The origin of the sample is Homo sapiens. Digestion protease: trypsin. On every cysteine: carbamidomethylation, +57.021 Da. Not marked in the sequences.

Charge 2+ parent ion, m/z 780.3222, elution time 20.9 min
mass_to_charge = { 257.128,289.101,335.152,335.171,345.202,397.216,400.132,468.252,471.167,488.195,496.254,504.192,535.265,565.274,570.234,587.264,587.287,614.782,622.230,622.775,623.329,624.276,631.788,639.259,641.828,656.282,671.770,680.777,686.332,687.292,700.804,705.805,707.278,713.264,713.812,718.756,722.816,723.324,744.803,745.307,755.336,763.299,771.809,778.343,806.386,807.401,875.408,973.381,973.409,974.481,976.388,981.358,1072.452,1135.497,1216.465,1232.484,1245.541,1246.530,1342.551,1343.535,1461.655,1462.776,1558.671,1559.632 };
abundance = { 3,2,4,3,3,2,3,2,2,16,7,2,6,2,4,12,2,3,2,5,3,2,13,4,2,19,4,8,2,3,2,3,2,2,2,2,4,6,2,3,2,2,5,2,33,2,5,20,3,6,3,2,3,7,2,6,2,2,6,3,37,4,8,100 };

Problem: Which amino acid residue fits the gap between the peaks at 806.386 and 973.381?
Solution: Gap: 166.995 | Match: serine (S) with phosphorylation | Residue mass: 166.998

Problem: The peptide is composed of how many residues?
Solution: The peptide is 13 residues long.

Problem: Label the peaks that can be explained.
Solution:
m/z 335.152: y2 +CR
m/z 535.265: y4 +SL
m/z 806.386: y7 +PSS
m/z 973.381: y8 +S[+79.9663]
m/z 1072.452: y9 +V
m/z 1232.484: y10 +C
m/z 680.777: y11(2+) +Q
m/z 744.803: y12(2+) +Q
m/z 488.195: b4
m/z 587.264: b5 +V
m/z 875.408: y8-H3PO4
m/z 974.481: y9-H3PO4
m/z 1342.551: y11-H2O
m/z 1343.535: y11-NH3
m/z 631.788: y11-H3PO4(2+)
m/z 671.770: y11-H2O(2+)
m/z 471.167: b4-NH3
m/z 570.234: b5-NH3
m/z 656.282: b6-H3PO4
m/z 771.809: p-NH3(2+)
m/z 1559.632: p
m/z 257.128: internal-QQ
m/z 745.307: y12(2+) M+1

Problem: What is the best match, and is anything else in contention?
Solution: AQQCVS[+79.9663]PSSSLCR
Estimated confidence: 99%

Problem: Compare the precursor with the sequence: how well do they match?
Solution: Since the calculated m/z is 780.3207, the error works out to +1.9 ppm.